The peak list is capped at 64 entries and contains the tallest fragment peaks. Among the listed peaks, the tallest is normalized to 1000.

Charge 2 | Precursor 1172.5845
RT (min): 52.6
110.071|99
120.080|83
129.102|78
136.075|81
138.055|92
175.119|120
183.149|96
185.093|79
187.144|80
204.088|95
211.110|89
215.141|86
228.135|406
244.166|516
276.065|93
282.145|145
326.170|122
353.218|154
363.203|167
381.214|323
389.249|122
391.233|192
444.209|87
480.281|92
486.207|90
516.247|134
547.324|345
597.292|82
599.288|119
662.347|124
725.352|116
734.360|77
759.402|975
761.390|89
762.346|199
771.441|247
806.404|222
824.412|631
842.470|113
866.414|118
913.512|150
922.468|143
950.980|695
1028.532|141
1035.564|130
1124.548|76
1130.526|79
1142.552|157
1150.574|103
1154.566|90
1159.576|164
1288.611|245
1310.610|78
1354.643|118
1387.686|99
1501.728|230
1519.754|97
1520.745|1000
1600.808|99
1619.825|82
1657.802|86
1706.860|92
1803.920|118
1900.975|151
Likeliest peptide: VQTDPPSVPIC[Carbamidomethyl]DLYPN[Deamidated]GVFPK
How sure: near certain, 99%
Not ruled out: none
Molecular formula: C107H162N24O33S | Source protein: Methionine aminopeptidase 2 (METAP2, Q3ZC89) | Protein positions: 110-130 | Organism: Bos taurus | Observed mass: 2343.154 Da | Order not shown by the fragments: V1-Q2, T3-D4, P9-I10, G17-V18, P20-K21
Peak assignments: y_2 = 244.166, y_3 = 391.233, y_5 = 547.324, y_6 = 662.347, y_7 = 759.402, y_8 = 922.468, y_9 = 1035.564, y_10 = 1150.574, y_11 = 1310.610, y_13 = 1520.745, y_14 = 1619.825, y_15 = 1706.860, y_16 = 1803.920, y_17 = 1900.975, y_17^2 = 950.980, b_2 = 228.135, b_4 = 444.209, b_7 = 725.352, b_8 = 824.412, y_1-H2O = 129.102, b_2-NH3 = 211.110, b_8-H2O = 806.404, int(PS) = 185.093, int(C[Carbamidomethyl]D) = 276.065, int(PPS) = 282.145, int(PPSV) = 381.214, int(PN[Deamidated]GVF) = 516.247, int(PIC[Carbamidomethyl]DL) = 599.288, int(PIC[Carbamidomethyl]DLY) = 762.346, immonium F = 120.080, immonium Y = 136.075

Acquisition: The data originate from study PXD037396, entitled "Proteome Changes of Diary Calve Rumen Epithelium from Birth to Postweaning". The sample analysed here came from Bos taurus. Sample conditions: strain: Holstein; material: rumen epithelium. For digestion, trypsin was used. Mass spectrometer: Q Exactive HF. Fragmentation method: HCD.